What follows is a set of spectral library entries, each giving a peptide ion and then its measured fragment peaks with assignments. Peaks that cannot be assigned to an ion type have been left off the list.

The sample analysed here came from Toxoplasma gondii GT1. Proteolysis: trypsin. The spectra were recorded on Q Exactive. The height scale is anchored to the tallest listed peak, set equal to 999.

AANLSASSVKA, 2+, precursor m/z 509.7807
(72.081,550) "Imm-V"
(84.081,389) "Imm-K-NH3"
(86.097,717) "Imm-L/I"
(87.056,587) "Imm-N"
(115.087,601) "a(2)"
(143.082,552) "b(2)"
(159.077,80) "internal SA"
(186.087,167) "internal AN"
(200.139,398) "y(2)-H2O"
(201.124,126) "y(2)-NH3"
(218.150,543) "y(2)"
(228.134,180) "internal NL"
(228.171,57) "internal VK"
(257.124,742) "b(3)"
(299.171,58) "internal ANL"
(317.220,66) "y(3)"
(342.216,139) "a(4)"
(370.210,59) "b(4)"
(386.201,61) "internal ANLS"
(404.253,80) "y(4)"
(491.281,228) "y(5)"
(562.320,399) "y(6)"
(649.352,999) "y(7)"
(762.436,238) "y(8)"
(859.452,76) "y(9)-NH3"
(876.478,177) "y(9)"
Assignment confidence: almost certain

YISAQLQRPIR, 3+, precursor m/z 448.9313
(101.071,139) "Imm-Q"
(131.082,66) "internal SA-CO"
(136.076,722) "Imm-Y"
(159.076,45) "internal SA"
(173.128,54) "internal IS-CO"
(175.119,266) "y(1)"
(183.150,65) "internal PI-CO"
(201.123,86) "internal IS"
(211.144,42) "internal PI"
(249.160,395) "a(2)"
(287.136,75) "internal SAQ"
(385.258,82) "y(3)"
(491.301,66) "y(8)^2"
(534.818,999) "y(9)^2"
(591.359,192) "y(10)^2"
(652.393,69) "y(5)-NH3"
(765.476,78) "y(6)-NH3"
Assignment confidence: almost certain